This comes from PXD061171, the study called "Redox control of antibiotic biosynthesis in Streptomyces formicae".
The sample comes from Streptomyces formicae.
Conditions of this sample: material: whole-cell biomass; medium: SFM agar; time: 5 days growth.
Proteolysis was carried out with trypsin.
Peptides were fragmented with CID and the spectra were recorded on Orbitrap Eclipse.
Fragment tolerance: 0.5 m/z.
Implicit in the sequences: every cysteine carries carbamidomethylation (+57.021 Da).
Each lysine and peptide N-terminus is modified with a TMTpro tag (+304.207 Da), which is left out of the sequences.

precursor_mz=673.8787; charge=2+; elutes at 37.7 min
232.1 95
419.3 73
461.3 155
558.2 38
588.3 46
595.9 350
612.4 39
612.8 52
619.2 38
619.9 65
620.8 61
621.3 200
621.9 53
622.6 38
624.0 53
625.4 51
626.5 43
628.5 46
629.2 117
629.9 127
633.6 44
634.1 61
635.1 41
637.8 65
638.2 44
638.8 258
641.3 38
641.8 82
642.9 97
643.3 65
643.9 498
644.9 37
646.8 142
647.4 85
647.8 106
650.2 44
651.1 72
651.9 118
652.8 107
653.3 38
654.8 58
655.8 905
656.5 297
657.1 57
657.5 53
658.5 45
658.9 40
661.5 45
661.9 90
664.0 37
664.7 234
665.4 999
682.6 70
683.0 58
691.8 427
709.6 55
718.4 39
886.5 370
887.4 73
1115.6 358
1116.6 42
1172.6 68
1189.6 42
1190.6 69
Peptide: RPAPPYEGR
How sure: 95%
Other possibilities: none in contention
Modified residues: only the fixed ones | Calculated mass: 1345.7427 Da | Mass error: +0.1 ppm | Matched intensity: 22% | Bonds covered: 5 of 8 | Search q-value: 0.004 | From protein: Aminoglycoside phosphotransferase domain-containing protein (KY5_0106, A0A291Q0V7) | Taxon: Streptomyces formicae | Measured neutral mass: 1345.743 Da | Order taken from the database: P2-A3, P5-E7
Assignments:
y(2) 232.1
b(1) 461.3
b(3)-NH3 612.4
y(5) 621.3
b(3) 629.2
parent-H2O^2 664.7
y(6) 718.4
y(8) 886.5
y(8) iso1 887.4
b(7) 1115.6
b(7) iso1 1116.6
b(8) 1172.6